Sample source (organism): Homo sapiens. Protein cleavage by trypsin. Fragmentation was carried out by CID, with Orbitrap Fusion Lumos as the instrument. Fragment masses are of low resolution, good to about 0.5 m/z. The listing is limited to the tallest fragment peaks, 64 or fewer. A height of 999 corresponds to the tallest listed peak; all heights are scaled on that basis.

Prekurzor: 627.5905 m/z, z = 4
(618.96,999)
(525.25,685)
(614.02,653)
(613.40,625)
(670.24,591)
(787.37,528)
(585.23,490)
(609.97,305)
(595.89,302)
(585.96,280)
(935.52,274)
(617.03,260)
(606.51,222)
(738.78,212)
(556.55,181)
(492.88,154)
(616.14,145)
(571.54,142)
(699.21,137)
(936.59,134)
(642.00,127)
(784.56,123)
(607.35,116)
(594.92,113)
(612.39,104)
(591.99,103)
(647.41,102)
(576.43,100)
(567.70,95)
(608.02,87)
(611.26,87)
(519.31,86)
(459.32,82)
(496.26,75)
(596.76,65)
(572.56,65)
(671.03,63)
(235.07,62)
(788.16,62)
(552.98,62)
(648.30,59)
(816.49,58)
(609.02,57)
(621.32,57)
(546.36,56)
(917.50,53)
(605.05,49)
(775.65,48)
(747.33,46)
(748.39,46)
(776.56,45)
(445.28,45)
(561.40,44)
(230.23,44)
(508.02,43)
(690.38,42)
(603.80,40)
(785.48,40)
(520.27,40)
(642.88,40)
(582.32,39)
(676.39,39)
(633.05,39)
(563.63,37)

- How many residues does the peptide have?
  23 residues in total.

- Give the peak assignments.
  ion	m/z
y14³⁺	525.25
y11²⁺	613.40
y12²⁺ or b13²⁺	670.24
y14²⁺	787.37
b11²⁺	585.23
b9	935.52
y13²⁺ or b15-H2O²⁺	738.78
y9²⁺	556.55
y13³⁺	492.88
b14²⁺	699.21
b9 iso1	936.59
b12²⁺	642.00
y4	647.41
b11-H2O²⁺	576.43
b8-H2O	816.49
b4	546.36
b9-H2O	917.50
y2-H2O	445.28
b6	690.38

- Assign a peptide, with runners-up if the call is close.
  {"(tmt)-SGTASGGSTPHLGGPGPGRPSSK(tmt)": 0.99}

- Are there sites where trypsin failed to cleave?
  No missed sites.

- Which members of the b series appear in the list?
  b4, b6, b9, b11, b12 and b14.

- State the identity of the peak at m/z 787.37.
  m/z 787.37: y14²⁺, the last 14 residues (PHLGGPGPGRPSSK), charge 2+.